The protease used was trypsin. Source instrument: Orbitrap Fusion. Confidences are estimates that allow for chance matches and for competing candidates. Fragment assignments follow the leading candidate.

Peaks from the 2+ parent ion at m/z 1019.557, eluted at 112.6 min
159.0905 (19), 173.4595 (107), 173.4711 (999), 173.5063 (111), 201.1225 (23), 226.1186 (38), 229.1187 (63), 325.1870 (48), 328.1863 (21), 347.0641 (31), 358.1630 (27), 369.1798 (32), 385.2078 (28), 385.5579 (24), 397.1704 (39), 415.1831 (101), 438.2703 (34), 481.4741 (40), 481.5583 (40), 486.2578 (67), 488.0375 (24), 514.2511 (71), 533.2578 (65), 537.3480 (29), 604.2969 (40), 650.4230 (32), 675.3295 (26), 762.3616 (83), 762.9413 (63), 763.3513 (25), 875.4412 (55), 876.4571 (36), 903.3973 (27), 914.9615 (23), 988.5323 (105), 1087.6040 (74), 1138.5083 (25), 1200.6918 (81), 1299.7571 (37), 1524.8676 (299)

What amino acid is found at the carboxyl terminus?
Lysine, K.

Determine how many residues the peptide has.
It has 20 residues.

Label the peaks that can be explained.
y15 1524.8676 | y10 988.5323 | b4 415.1831 | y8 762.3616 | y12 1200.6918 | y11 1087.6040 | b5 514.2511 | y10-17(2+) 486.2578 | y5 533.2578 | y15(2+) 762.9413 | b2 229.1187 | y9 875.4412 | VPQ internal 325.1870 | y6 604.2969 | b4-18 397.1704 | PQ internal 226.1186 | y13 1299.7571 | PQVL internal 438.2703 | PQVLVL internal 650.4230 | b3 358.1630 | y7 675.3295 | a2 201.1225

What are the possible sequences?
VEEGVPQVLVLISAAPSSDK
P(correct): 99%
Other possibilities: none close

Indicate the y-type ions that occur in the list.
y5, y6, y7, y8, y9, y10, y11, y12, y13 and y15.